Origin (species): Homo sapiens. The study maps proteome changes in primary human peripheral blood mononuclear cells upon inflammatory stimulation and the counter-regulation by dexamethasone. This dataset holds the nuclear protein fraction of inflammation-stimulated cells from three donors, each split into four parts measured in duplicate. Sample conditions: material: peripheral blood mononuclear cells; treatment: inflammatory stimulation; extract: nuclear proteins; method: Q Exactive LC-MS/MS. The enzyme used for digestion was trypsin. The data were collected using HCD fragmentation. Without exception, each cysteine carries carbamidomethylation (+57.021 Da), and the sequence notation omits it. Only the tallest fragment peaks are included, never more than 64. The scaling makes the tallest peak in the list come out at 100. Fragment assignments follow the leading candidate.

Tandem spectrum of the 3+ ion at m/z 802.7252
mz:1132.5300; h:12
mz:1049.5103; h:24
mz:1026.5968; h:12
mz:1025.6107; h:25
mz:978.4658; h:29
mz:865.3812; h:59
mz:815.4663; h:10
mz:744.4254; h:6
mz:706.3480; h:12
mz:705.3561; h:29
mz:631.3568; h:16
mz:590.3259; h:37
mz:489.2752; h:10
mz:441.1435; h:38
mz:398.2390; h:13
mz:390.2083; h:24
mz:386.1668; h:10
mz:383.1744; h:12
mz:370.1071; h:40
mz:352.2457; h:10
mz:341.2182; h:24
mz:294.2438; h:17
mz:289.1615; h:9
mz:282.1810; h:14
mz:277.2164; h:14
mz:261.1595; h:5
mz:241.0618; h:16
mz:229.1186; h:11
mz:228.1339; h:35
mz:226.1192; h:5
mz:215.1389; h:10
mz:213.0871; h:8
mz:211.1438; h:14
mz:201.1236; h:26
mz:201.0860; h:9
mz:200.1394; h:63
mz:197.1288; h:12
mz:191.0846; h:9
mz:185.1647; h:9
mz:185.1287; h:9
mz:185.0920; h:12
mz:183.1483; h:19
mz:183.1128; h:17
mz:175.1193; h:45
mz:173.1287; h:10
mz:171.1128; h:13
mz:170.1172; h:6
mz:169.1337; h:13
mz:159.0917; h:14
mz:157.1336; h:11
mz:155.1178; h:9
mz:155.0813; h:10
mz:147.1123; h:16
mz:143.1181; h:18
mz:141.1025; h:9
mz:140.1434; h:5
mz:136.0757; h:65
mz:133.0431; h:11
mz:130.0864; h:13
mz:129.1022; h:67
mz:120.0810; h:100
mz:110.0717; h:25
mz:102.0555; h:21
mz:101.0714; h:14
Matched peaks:
m/z 175.1193: y1 +R
m/z 289.1615: y2 +N
m/z 390.2083: y3 +T
m/z 489.2752: y4 +V
m/z 590.3259: y5 +T
m/z 705.3561: y6 +D
m/z 865.3812: y7 +C
m/z 978.4658: y8 +L
m/z 1049.5103: y9 +A
m/z 228.1339: b2 +NL
m/z 341.2182: b3 +L
m/z 398.2390: b4 +G
m/z 200.1394: a2
m/z 102.0555: immonium E
m/z 133.0431: immonium C(cam)
Interpretation: NLLGLLDNDEIM(+15.99)ALCDTVTNR (confident)
PTMs: oxidation on M12 | Formula: C99H168N28O37S2 | Theoretical neutral mass: 2405.1567 Da | Matched intensity: 34% | Cleavages seen: 12 of 20 | From protein: Uncharacterized protein C3orf38 (C3orf38, Q5JPI3) | Position in protein: 16-36 | Organism: Homo sapiens | Stretches of unproven order: N1-L2, L5-M12